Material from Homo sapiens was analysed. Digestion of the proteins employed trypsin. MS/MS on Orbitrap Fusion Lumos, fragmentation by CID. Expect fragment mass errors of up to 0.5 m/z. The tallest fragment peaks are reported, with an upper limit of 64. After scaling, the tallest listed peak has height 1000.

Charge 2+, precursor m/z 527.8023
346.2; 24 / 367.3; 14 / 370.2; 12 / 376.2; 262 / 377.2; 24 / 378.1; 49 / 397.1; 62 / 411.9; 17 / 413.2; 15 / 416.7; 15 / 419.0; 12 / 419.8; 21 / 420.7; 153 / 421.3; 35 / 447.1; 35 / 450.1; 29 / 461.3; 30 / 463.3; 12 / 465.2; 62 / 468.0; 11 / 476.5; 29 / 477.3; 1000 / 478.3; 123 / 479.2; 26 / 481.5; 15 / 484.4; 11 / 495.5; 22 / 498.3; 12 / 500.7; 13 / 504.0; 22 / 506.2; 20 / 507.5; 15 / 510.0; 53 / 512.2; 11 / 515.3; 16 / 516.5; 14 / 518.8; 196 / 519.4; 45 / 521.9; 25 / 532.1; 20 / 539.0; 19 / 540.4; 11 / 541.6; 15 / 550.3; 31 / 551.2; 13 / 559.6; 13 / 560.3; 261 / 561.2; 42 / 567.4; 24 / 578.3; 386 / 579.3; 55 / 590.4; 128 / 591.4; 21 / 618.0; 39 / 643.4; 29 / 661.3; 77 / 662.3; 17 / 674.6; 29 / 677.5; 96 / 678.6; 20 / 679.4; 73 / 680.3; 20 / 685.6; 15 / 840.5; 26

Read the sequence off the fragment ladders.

For precursor m/z 527.8023 and charge 2+: neutral mass 1053.590 Da.

Reading the y ions from the C-terminus, with water plus a proton (19.018) as the start:
y1 376.2: +357.2 = K(+229.16)
y2 477.3: +101.1 = T
y3 590.4: +113.1 = L/I
y4 677.5: +87.1 = S
y5 840.5: +163.0 = Y
How far from the last y ion to MH+? 214.1 = perhaps D + V, or L/I + T (order unknown)

b ladder from the N-terminus, baseline proton = 1.007:
b? 378.1: +377.1 = a stretch of undetermined residues
b? 465.2: +87.1 = S
b? 578.3: +113.1 = L/I
b? 679.4: +101.1 = T
From the final b ion to the whole peptide (MH+ minus water): 357.2 = K(+229.16)

These steps get as far as (214.1 Da)YSLTK(+229.16), leaving the gaps open. Each L may be isoleucine.

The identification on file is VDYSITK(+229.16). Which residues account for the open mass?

VD accounts for the 214.1 gap (calc. 214.095).
The peptide's calculated mass is 1053.591 Da.

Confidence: 99%
Explained peaks: y1 376.2, y1 isotope 377.2, b3 378.1, y5²⁺ 420.7, b4-H2O 447.1, b4 465.2, y2 477.3, parent-H2O²⁺ 518.8, a5 550.3, b5-H2O 560.3, b5-H2O isotope 561.2, b5 578.3, b5 isotope 579.3, y3 590.4, y3 isotope 591.4, b6-H2O 661.3, b6-H2O isotope 662.3, y4 677.5, y4 isotope 678.6, b6 679.4, b6 isotope 680.3, y5 840.5